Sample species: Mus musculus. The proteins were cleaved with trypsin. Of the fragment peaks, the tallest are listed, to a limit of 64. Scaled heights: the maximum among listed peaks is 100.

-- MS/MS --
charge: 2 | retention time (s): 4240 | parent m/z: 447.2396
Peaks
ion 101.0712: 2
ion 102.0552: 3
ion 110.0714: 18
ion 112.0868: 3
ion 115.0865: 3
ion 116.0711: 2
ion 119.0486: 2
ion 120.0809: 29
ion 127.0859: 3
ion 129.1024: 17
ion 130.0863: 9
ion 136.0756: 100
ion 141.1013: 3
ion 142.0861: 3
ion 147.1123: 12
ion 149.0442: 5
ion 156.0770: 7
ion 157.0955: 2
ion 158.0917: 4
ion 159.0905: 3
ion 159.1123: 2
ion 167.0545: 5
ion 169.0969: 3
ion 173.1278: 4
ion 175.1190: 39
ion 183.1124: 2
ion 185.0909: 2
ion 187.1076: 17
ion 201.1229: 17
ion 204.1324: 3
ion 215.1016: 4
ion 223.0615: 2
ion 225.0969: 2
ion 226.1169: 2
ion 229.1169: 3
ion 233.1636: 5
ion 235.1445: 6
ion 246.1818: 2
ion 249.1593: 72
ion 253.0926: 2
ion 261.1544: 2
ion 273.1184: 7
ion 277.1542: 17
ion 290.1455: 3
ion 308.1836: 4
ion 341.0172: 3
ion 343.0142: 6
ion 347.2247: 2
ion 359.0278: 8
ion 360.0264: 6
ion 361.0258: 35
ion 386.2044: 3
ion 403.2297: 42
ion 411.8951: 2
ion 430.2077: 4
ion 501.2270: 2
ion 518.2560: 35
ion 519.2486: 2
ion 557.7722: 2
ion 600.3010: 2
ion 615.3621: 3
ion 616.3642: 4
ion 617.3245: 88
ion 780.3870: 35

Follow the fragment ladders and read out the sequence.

From precursor m/z 447.2396 and charge 2+, the neutral mass comes to 892.465 Da.

y-ion ladder, read starting at the C-terminus, from H2O plus a proton (19.018):
y1 175.1190: +156.1012 = R
y2 290.1455: +115.0265 = D
y3 403.2297: +113.0842 = L/I
y4 518.2560: +115.0263 = D
y5 617.3245: +99.0685 = V
y6 780.3870: +163.0625 = Y
Last y ion to whole peptide (MH+): 113.08 = L/I

Calculated mass 892.465 Da; matched peptide LYVDIDR. Caveat: nothing in these steps tells L from I.

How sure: very high
Identified fragments: immonium R-NH3 112.0868, immonium Y 136.0756, y1-NH3 158.0917, y1 175.1190, internal VD-CO 187.1076, internal DI-CO 201.1229, internal VD 215.1016, internal DI 229.1169, a2 249.1593, y2-NH3 273.1184, b2 277.1542, y2 290.1455, y3-NH3 386.2044, y3 403.2297, y4-NH3 501.2270, y4 518.2560, y5-NH3 600.3010, y5 617.3245, y6 780.3870